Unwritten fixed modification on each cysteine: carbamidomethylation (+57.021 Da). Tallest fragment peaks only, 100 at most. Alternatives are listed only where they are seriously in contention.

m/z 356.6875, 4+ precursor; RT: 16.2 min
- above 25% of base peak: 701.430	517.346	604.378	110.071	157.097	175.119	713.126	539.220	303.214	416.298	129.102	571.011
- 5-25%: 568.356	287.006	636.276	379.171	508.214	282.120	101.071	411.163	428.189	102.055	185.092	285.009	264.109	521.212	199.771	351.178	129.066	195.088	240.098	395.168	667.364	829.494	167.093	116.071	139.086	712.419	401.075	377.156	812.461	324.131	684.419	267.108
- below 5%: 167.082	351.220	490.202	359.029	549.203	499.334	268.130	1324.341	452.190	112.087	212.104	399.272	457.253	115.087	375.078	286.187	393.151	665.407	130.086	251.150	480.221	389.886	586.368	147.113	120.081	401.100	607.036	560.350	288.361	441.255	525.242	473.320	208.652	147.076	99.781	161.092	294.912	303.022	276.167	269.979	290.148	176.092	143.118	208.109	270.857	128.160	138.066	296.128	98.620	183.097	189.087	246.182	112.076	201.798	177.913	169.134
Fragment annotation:
- y1+, 175.119
- y2+, 303.214
- y3+, 416.298
- y3++, 208.652
- y4+, 517.346
- y5+, 604.378
- y6+, 701.430
- y6++, 351.220
- y7+, 829.494
- b2+, 185.092
- y2-NH3+, 286.187
- y3-NH3+, 399.272
- y4-H2O+, 499.334
- y5-H2O+, 586.368
- y7-NH3+, 812.461
- b2-H2O+, 167.082
- a2+, 157.097
- ST-CO internal, 161.092
- GH-CO internal, 167.093
- ST internal, 189.087
- GH internal, 195.088
- SGH-H2O internal, 264.109
- HE internal, 267.108
- SGH internal, 282.120
- GHE internal, 324.131
- HEQ-H2O internal, 377.156
- PSGH internal, 379.171
- HEQ internal, 395.168
- SGHE internal, 411.163
- GHEQ internal, 452.190
- PSGHE internal, 508.214
- PSGHEQ internal, 636.276
- imm Q, 101.071
- imm E, 102.055
- imm H, 110.071
- imm R-NH3, 112.087
Top hit: SPSGHEQPSTLKR (99%)
Mods: none; Monoisotopic mass: 1422.7215 Da; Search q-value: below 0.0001; Precursor neutral mass: 1422.721 Da; Order taken from the database: S1-P2, S3-E6

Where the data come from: The biological source of the sample is Schistosoma mansoni. Conditions of this sample: material: esophageal fragment; time: adult, 45 days after mouse infection. Protease used: trypsin.